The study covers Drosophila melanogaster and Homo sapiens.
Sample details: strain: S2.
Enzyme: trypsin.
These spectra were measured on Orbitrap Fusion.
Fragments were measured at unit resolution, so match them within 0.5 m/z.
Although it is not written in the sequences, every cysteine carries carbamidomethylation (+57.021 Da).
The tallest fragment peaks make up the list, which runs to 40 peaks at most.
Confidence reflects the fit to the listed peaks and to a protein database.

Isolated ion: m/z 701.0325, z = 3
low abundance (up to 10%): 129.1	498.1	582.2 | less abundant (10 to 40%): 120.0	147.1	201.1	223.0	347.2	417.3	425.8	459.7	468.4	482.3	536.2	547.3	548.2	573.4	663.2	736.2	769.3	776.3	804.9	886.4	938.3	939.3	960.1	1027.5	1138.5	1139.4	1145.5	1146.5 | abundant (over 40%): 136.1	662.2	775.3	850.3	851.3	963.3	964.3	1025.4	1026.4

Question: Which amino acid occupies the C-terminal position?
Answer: Lysine, i.e. K.

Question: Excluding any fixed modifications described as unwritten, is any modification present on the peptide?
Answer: No modifications to list.

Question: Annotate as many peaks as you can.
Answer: 129.1 = y1-H2O; 136.1 = immonium Y; 147.1 = y1; 347.2 = y3; 425.8 = b8++; 482.3 = b9++; 536.2 = b5; 547.3 = y5; 548.2 = y5 13C; 573.4 = b11-H2O++; 582.2 = b11++; 662.2 = y6; 663.2 = y6 13C; 736.2 = b7; 769.3 = b14-NH3++ or b14-H2O++; 775.3 = y7; 776.3 = y7 13C; 804.9 = b15-NH3++ or b15-H2O++; 850.3 = b8; 851.3 = b8 13C; 938.3 = y8; 939.3 = y8 13C; 963.3 = b9; 964.3 = b9 13C; 1025.4 = y9; 1026.4 = y9 13C; 1138.5 = y10; 1139.4 = y10 13C; 1145.5 = b11-H2O; 1146.5 = b11-NH3

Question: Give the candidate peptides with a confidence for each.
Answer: GLDHIAENILSYLDAESLK
ID confidence: 99%